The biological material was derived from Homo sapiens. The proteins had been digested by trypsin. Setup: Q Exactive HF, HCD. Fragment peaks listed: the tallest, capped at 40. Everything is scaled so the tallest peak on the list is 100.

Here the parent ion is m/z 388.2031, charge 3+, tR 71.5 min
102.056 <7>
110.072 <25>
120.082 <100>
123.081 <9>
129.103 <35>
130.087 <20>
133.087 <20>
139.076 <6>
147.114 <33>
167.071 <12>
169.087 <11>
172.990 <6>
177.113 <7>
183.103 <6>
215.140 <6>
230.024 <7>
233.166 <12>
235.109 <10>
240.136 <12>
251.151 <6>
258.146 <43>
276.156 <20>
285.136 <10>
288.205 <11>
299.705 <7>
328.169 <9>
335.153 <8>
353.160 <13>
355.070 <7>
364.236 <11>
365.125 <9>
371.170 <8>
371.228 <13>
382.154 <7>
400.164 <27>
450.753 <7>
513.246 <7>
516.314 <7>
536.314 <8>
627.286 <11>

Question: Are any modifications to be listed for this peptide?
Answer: No, nothing to report.

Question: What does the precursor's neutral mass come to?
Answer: Computed: 1161.587 Da. Method: (m/z − 1.00728) × 3.

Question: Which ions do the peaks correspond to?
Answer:
y1 +K 147.11
y2 +E 276.16
y4 +FL 536.31
y7^2 +HIN 450.75
b3 +DFH 400.16
b4 +I 513.25
b5 +N 627.29
y1-H2O 129.10
y1-NH3 130.09
y2-H2O 258.15
y3-H2O 371.23
b3-H2O 382.15
a2 235.11
int. HI 251.15
int. FH 285.14
imm E 102.06
imm H 110.07
imm F 120.08

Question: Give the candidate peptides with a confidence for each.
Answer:
#1 DFHINFLEK - 0.99

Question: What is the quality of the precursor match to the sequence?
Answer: Calculation gives m/z 388.2012, hence an error of +4.8 ppm.

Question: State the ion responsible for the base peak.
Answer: Peak at m/z 120.082, assigned imm F: the immonium ion of phenylalanine.

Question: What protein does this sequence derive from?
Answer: Alanine aminotransferase 2 (GPT2, Q8TD30), residues 513 to 521.